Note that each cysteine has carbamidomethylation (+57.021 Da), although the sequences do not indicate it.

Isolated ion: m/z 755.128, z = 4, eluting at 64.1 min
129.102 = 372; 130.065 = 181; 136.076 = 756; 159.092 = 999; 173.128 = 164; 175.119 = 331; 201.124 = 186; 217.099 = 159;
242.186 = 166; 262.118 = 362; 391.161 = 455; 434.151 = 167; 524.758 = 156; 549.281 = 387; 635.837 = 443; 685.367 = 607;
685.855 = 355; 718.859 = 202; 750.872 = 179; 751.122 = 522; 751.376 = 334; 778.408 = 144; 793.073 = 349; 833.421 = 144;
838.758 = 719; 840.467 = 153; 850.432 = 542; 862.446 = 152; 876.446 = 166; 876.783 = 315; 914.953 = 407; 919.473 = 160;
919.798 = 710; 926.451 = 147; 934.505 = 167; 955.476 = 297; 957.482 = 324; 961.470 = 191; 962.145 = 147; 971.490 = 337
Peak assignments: no assignments
Putative IDs: none found

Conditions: Taxon: Homo sapiens. Experimental condition: material: lens fiber cells; extract: urea-insoluble fraction; lens region: inner nucleus. For digestion, trypsin was used. Instrument = Q Exactive; fragmentation = HCD.